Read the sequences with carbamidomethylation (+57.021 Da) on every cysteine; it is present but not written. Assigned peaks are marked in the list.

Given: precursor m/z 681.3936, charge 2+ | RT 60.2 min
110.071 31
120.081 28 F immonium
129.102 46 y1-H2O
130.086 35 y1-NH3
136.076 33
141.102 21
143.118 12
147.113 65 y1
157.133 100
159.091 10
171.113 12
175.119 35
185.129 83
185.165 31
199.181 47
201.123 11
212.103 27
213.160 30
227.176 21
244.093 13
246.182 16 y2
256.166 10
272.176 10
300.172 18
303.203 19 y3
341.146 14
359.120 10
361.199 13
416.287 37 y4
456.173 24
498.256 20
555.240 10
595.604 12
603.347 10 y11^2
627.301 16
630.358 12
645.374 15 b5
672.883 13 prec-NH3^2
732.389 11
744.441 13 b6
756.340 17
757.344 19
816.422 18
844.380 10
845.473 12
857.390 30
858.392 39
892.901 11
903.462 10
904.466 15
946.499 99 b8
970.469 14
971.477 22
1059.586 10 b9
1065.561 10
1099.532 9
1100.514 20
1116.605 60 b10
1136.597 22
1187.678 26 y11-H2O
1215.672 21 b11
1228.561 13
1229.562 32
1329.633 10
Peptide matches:
1) RFVELVSDLGVK 0.99
PTMs: none | Chemical formula: C62H104N16O18 | Precursor mass error: +0.9 ppm | Bonds covered: 7 of 11 | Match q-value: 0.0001 | Protein: Probable nicotinate-nucleotide pyrophosphorylase [carboxylating] (nadC, A0A857DFC3)
Likely also present: ALAPNEDVEELTEEHWR/3 at m/z 679.99, with y1 175.119, b2 185.129, b3 256.166, y2 361.199, y3 498.256, y4 627.301, y5 756.340, y6 857.390, y7 970.469, y9 1228.561

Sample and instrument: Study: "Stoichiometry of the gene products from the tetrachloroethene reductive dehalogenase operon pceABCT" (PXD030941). Sample: Dehalobacter restrictus. Proteins were digested with trypsin. Peptides were fragmented with HCD and the spectra were recorded on Orbitrap Exploris 480.